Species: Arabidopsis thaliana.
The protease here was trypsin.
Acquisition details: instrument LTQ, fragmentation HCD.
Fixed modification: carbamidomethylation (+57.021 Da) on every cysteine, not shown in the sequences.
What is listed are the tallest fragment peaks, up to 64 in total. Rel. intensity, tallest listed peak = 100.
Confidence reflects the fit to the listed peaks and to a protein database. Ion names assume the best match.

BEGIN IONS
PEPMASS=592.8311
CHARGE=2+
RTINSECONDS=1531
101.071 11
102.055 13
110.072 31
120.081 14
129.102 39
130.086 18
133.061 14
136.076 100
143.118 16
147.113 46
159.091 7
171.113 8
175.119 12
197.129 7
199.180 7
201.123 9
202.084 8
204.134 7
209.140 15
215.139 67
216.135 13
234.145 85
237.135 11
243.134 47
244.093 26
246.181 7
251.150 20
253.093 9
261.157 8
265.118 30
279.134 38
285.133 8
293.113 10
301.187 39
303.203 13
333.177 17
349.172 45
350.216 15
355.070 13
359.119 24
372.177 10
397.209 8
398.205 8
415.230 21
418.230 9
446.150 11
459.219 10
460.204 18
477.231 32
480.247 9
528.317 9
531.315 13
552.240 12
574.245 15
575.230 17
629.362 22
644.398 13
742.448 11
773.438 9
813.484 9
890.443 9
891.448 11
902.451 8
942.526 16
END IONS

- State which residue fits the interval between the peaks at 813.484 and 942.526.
  The gap amounts to 129.042; the matching residue is glutamate (E) at residue mass 129.043.

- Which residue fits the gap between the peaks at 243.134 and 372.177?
  Observed 129.043, residue mass 129.043, matched to glutamate (E).

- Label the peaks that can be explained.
  immonium E at 102.055, y_1-H2O at 129.102, y_1-NH3 at 130.086, y_1 at 147.113, y_2 at 204.134, a_2 at 215.139, b_2 at 243.134, y_3 at 301.187, b_3 at 372.177, y_4-NH3 at 398.205, y_4 at 415.230, y_5 at 528.317, y_6 at 629.362, y_7 at 742.448, y_8 at 813.484, y_9 at 942.526

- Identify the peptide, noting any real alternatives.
  LEEALTINPGK - very strong, 99%

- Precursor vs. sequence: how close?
  The calculated value is m/z 592.8297, and the resulting error is +2.4 ppm.

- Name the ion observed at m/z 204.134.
  m/z 204.134 is identified as y_2, representing the last 2 residues (GK), charge 1+.